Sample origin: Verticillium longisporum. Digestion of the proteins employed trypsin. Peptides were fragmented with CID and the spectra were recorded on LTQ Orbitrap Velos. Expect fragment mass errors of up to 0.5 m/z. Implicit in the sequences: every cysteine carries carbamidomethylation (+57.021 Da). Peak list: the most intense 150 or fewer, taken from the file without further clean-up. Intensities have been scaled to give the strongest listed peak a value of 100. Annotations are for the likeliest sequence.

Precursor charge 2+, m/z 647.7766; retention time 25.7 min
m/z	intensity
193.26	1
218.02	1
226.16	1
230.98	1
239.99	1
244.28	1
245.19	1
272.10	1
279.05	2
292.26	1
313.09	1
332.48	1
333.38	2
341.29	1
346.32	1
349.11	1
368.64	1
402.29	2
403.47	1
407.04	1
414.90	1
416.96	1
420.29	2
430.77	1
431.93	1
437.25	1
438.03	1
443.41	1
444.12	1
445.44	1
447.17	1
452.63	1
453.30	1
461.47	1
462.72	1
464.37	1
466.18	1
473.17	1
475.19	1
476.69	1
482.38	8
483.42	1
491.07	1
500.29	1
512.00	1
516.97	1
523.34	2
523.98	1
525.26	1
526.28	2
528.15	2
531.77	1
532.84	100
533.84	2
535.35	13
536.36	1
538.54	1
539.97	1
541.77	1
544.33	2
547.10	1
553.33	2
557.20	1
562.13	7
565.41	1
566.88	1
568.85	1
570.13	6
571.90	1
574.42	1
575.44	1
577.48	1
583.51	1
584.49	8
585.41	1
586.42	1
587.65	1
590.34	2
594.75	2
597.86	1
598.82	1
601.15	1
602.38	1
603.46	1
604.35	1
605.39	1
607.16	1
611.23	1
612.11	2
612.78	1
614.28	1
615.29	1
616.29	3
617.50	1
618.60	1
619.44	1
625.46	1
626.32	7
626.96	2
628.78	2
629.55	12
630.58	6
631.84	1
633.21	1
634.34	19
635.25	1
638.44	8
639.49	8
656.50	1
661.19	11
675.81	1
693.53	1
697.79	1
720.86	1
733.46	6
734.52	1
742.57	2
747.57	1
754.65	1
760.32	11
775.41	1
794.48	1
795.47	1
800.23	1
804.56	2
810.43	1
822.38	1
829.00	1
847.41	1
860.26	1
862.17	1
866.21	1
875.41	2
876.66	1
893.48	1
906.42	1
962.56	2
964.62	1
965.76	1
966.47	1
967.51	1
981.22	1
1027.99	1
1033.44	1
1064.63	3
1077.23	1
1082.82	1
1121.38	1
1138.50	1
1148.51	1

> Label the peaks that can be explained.
y10(2+) 532.84
y5 535.35
y5+i 536.36
b5 562.13
y11(2+) 590.34
y6-18 616.29
y6 634.34
y6+i 635.25
prec-18(2+) 638.44
b6 661.19
y7 733.46
y7+i 734.52
b7 760.32
y8 804.56
y10 1064.63

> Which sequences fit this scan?
DDPM(+31.99)AVVDSDAK
Probability: 0.90
Competing matches: -